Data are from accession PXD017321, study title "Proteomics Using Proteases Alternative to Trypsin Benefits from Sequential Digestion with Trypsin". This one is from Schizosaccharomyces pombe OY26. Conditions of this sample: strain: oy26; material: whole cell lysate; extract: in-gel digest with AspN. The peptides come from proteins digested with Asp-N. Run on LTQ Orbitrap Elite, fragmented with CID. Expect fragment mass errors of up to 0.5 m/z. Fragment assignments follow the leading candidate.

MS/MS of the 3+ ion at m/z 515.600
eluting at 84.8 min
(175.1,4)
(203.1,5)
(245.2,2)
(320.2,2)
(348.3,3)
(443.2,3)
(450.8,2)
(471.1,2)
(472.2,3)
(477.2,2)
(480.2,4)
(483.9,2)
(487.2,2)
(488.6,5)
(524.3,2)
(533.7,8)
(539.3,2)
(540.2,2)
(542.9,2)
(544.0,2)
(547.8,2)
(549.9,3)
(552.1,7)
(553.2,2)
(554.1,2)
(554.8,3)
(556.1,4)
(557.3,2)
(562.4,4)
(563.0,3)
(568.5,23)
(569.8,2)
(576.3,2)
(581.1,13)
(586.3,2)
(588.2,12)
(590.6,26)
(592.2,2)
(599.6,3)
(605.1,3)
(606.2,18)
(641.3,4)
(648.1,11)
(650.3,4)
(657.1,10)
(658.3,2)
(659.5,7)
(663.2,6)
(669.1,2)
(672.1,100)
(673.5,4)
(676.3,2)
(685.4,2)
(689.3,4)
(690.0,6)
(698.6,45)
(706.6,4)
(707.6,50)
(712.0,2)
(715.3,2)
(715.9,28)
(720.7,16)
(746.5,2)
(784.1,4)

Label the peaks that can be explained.
* 443.2 = y4
* 746.5 = y6
* 533.7 = y8(2+)
* 590.6 = y9(2+)
* 672.1 = y10(2+)
* 203.1 = b2
* 480.2 = b4
* 657.1 = b10(2+)
* 707.6 = b11(2+)
* 648.1 = b10-18(2+)
* 698.6 = b11-18(2+)
* 175.1 = a2

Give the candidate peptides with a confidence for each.
DSYNYRFRPLTL
Match confidence: 99%
Could also be: nothing close